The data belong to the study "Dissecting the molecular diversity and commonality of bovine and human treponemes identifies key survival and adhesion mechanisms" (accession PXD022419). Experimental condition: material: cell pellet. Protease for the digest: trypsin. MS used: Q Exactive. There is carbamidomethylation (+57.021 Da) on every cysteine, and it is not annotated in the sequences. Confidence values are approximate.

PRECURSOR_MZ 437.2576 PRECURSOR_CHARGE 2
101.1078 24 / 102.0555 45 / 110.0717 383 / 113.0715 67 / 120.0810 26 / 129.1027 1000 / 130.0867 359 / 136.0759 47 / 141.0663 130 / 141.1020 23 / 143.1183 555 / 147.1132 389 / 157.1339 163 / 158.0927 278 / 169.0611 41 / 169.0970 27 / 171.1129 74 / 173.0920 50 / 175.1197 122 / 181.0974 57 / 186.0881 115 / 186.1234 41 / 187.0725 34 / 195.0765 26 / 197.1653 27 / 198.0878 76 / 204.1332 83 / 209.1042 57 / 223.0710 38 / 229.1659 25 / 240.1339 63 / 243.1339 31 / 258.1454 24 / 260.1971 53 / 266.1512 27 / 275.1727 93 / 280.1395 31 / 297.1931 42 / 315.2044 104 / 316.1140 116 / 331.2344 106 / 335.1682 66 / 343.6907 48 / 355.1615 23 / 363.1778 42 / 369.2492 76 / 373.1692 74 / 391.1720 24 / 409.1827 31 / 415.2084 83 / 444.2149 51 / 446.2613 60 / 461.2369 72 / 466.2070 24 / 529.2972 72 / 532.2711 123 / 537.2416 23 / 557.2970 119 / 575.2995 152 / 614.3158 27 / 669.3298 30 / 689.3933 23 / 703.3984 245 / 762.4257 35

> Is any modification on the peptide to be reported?
Modifications to report: none.

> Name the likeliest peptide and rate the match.
GIKEDALK
Posterior probability: 99%
Close rivals: nothing close

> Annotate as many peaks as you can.
imm K at 101.1078, imm E at 102.0555, y1-H2O at 129.1027, y1-NH3 at 130.0867, a2 at 143.1183, y1 at 147.1132, b2 at 171.1129, y2 at 260.1971, int(EDA) at 316.1140, y3 at 331.2344, y6-NH3++ at 343.6907, int(KED-H2O) at 355.1615, int(KED) at 373.1692, y4 at 446.2613, y5-H2O at 557.2970, y5 at 575.2995, b6 at 614.3158, y6 at 703.3984

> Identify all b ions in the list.
b2 and b6.

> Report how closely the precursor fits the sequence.
The calculated m/z comes out at 437.2556, for an error of +4.5 ppm.